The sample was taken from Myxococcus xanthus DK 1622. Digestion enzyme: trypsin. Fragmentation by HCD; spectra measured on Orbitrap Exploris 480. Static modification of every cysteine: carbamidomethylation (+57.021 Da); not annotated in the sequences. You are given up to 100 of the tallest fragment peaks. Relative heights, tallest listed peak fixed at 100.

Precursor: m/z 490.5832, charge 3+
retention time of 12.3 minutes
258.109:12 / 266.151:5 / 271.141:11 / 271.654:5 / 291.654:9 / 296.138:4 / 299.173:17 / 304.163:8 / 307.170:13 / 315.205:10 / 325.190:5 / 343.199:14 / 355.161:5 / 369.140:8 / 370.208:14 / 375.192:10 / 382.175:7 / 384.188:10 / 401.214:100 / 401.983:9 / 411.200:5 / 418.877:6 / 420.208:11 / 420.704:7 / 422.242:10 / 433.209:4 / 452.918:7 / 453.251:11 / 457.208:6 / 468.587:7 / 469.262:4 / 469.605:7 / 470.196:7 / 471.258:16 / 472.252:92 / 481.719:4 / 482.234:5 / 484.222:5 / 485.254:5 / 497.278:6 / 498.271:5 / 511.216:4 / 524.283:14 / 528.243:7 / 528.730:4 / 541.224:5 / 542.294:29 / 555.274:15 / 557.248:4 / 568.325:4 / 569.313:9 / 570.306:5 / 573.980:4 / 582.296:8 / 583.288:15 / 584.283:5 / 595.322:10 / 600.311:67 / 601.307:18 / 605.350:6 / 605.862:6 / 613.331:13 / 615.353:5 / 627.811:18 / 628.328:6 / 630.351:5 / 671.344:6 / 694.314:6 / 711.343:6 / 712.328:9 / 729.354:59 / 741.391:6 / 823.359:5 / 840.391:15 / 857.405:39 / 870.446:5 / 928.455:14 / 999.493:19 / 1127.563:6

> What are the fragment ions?
401.214 is y3; 472.252 is y4; 600.311 is y5; 729.354 is y6; 857.405 is y7; 542.294 is b6; 999.493 is y9; 299.173 is int AVQ; 471.258 is b5; 583.288 is y5-NH3; 555.274 is y10-H2O^2+; 840.391 is y7-NH3; 524.283 is b6-H2O; 343.199 is b4; 370.208 is int AVQA; 928.455 is y8; 613.331 is b7; 258.109 is int QE; 271.141 is int QAA; 453.251 is b5-H2O; 420.208 is y7-H2O^2+; 384.188 is y3-NH3; 595.322 is b7-H2O; 315.205 is a4; 291.654 is y5-H2O^2+; 712.328 is y6-NH3; 582.296 is y5-H2O; 304.163 is y2; 741.391 is b8; 457.208 is int AQEQ; 711.343 is y6-H2O; 325.190 is b4-H2O

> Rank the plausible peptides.
ATAVQAAQEQAPER
Estimated confidence: near certain

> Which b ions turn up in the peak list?
b4, b5, b6, b7 and b8.